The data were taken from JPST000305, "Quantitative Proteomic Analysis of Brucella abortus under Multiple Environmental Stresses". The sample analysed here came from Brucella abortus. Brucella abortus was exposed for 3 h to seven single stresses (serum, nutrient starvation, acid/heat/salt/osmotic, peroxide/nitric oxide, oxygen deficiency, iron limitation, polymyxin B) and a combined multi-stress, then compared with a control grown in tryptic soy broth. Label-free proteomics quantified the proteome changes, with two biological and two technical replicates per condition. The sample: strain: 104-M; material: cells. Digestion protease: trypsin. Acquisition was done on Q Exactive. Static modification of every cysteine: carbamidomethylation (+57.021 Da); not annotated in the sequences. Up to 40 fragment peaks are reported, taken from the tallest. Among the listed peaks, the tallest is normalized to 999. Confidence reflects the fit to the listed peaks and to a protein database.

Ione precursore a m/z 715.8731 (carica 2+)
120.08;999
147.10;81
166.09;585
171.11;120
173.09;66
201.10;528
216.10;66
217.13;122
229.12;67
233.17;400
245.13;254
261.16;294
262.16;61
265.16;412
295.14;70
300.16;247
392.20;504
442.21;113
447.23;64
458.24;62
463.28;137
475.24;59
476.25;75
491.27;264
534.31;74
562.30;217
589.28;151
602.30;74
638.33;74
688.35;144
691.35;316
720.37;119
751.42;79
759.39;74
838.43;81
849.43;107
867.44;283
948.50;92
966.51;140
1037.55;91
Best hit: FLSQPFFVAEVF (prob. 99%)
Modified residues: none
Theoretical neutral mass: 1429.7282 Da
Protein's organism: Brucella abortus
Precursor neutral mass: 1429.732 Da
Peptide ends: one end was not made by the enzyme
Residues the ladder does not order: F1-L2, S3-Q4, P5-F6
Peak annotations: {"166.09": "y1 +F", "265.16": "y2 +V", "261.16": "b2 +FL", "476.25": "b4 +SQ", "720.37": "b6 +PF", "867.44": "b7 +F", "966.51": "b8 +V", "1037.55": "b9 +A", "447.23": "y4-H2O", "458.24": "b4-H2O", "849.43": "b7-H2O", "948.50": "b8-H2O", "233.17": "a2", "171.11": "internal-VA", "216.10": "internal-SQ", "217.13": "internal-PF-CO", "229.12": "internal-EV", "245.13": "internal-PF", "295.14": "internal-FF", "300.16": "internal-VAE", "392.20": "internal-PFF", "491.27": "internal-PFFV", "562.30": "internal-PFFVA", "691.35": "internal-PFFVAE", "120.08": "F immonium"}